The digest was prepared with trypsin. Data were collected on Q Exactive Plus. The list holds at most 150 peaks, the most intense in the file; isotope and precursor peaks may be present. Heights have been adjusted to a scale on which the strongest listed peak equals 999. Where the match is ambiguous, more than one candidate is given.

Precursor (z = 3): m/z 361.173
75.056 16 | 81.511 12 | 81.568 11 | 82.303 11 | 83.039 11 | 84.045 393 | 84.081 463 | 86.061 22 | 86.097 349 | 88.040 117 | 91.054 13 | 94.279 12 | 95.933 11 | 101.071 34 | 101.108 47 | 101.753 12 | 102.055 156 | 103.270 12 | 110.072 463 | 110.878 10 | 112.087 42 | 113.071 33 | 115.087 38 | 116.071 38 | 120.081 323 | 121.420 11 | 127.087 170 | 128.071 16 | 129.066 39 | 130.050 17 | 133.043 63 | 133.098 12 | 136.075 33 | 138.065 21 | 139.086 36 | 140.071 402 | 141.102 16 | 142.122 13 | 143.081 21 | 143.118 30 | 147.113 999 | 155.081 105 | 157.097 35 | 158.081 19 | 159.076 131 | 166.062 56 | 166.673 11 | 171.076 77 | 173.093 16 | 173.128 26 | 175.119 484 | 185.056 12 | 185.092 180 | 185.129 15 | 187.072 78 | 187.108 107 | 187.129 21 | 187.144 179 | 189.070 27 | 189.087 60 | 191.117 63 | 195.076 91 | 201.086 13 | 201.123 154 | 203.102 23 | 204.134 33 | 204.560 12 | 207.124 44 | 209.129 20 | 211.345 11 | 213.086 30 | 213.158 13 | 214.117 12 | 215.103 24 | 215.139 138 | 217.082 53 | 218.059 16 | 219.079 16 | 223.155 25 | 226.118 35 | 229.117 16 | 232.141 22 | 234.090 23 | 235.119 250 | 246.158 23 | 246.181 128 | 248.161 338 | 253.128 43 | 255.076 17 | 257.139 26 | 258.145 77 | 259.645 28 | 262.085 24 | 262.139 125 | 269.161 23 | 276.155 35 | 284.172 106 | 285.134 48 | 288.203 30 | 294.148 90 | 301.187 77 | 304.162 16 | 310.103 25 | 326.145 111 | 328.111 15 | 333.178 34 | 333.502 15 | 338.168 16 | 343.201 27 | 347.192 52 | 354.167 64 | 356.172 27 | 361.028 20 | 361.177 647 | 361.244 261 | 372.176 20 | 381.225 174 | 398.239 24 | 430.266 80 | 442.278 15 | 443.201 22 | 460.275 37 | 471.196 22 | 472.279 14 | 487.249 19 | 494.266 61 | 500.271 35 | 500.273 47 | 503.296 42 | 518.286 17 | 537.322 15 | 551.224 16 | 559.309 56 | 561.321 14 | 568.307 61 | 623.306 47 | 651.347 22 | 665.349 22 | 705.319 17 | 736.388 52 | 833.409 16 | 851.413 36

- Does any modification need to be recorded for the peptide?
  No, none to report.

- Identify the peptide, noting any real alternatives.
  ETDAFHPHK [confident, 99%]

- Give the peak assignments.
  147.113 is y1 +K | 284.172 is y2 +H | 381.225 is y3 +P | 191.117 is y3^2+ | 518.286 is y4 +H | 259.645 is y4^2+ | 665.349 is y5 +F | 333.178 is y5^2+ | 736.388 is y6 +A | 851.413 is y7 +D | 500.273 is y4-18 | 833.409 is y7-18 | 213.086 is b2-18 | 328.111 is b3-18 | 102.055 is a1 | 203.102 is a2 | 356.172 is internal AFH | 372.176 is internal HPH | 471.196 is internal DAFH | 84.045 is immonium E-18 | 84.081 is immonium K-17 | 88.040 is immonium D | 101.108 is immonium K | 110.072 is immonium H | 120.081 is immonium F

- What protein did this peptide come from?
  Nidogen 1 (A0A8C0PV30), residues 1198 to 1206 (other genes whose proteins hold it: 5).